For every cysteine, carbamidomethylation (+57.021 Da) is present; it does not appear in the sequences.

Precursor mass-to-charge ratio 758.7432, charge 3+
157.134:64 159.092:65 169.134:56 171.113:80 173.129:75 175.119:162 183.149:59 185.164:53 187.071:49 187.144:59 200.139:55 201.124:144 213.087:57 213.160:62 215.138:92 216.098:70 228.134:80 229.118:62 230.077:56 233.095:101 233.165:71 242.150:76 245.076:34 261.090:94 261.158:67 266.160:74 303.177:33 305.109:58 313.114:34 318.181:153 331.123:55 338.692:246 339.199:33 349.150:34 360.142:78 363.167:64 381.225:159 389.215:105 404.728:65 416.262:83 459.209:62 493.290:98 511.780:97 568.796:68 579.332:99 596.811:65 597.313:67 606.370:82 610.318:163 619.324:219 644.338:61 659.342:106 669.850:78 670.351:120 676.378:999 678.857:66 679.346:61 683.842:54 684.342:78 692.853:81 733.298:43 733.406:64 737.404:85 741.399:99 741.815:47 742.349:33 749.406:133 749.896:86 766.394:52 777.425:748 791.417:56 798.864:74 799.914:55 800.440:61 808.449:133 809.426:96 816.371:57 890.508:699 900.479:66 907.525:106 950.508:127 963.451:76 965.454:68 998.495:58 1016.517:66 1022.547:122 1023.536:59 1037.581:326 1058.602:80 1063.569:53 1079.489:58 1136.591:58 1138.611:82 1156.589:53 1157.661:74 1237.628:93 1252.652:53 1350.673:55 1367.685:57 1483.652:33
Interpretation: KHNIIMAVDNTFLTPYLQR
Confidence in the match: firm
Modified residues: none | Formula: C103H164N28O28S | Monoisotopic mass: 2273.1991 Da | Mass error: +3.8 ppm | Matched intensity: 66% | Organism: Psylliodes chrysocephalus
Matched peaks:
676.378	y5
777.425	y6
890.508	y7
1037.581	y8
338.692	y5^2+
619.324	b11^2+
610.318	b11-H2O^2+
175.119	y1
749.406	b13^2+
808.449	b7
1022.547	b9
670.351	y17^3+
907.525	b8
659.342	y5-NH3
389.215	y6^2+
579.332	y4
493.290	b4
511.780	b9^2+
1237.628	b11
215.138	internal-LT
737.404	b6
416.262	y3
606.370	b5
1138.611	y9
692.853	b12^2+
171.113	internal-AV
228.134	internal-NI
684.342	y11^2+
242.150	internal-LQ
266.160	b2
233.165	internal-FL-CO
216.098	internal-NT
568.796	b10^2+
261.158	internal-FL
404.728	b7^2+
363.167	internal-NTF
187.144	internal-LT-CO
1136.591	b10
1367.685	y11
230.077	internal-DN
791.417	b7-NH3
200.139	internal-NI-CO
331.123	internal-DNT
799.914	b14^2+
1350.673	y11-NH3
683.842	b12-H2O^2+
1252.652	y10
313.114	internal-DNT-H2O
303.177	y2

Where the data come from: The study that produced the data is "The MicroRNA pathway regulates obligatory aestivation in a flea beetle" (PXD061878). Taxonomy: Psylliodes chrysocephalus. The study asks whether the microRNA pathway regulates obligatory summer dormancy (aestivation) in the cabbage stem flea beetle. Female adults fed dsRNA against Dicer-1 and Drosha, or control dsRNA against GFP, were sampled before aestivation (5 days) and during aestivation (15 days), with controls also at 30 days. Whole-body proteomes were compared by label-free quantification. Conditions of this sample: material: whole body, adult females (pool of 4). The proteins had been digested by trypsin. Fragmentation was carried out by HCD, with Q Exactive as the instrument.